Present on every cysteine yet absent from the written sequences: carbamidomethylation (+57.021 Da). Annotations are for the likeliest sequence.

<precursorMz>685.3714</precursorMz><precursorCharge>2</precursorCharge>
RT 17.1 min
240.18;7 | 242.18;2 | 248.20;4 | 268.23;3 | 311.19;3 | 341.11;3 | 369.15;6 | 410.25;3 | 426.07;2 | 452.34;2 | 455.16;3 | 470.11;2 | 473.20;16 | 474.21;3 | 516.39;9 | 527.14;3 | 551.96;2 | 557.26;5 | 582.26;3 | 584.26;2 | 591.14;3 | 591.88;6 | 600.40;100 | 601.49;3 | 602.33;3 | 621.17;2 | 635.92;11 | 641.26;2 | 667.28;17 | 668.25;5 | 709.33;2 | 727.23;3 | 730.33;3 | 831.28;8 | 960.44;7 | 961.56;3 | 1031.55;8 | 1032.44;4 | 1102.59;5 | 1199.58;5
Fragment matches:
| m/z | ion |
|---|---|
| 248.20 | y2 +TK |
| 473.20 | y4 +PQ |
| 602.33 | y5 +E |
| 730.33 | y6 +K |
| 960.44 | y8 +ET |
| 1031.55 | y9 +A |
| 516.39 | y9++ |
| 1102.59 | y10 +A |
| 551.96 | y10++ |
| 1199.58 | y11 +P |
| 600.40 | y11++ |
| 635.92 | y12++ +A |
| 268.23 | b3 +VAP |
| 410.25 | b5 +AA |
| 455.16 | y4-H2O |
| 584.26 | y5-H2O |
| 240.18 | a3 |
| 311.19 | a4 |
| 474.21 | y4 isotope |
| 961.56 | y8 isotope |
| 1032.44 | y9 isotope |
Shortlist:
1. VAPAAETKEPQTK - 99%
PTMs: none
Elemental formula: C59H100N16O21
Bond coverage: 9 of 12
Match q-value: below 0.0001
Organism: Bacillus subtilis
Neutral mass: 1368.728 Da
Stretches of unproven order: E6-T7, P10-Q11, T12-K13

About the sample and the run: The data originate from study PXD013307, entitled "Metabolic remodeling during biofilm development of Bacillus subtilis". Biological source: Bacillus subtilis subsp. subtilis NCIB 3610 = ATCC 6051 = DSM 10. Experimental condition: strain: NCIB 3610; material: pellicle biofilm cells; time: 28 h. Protease: trypsin. MS/MS fragmentation: HCD. Fragment m/z values are accurate only to about 0.5.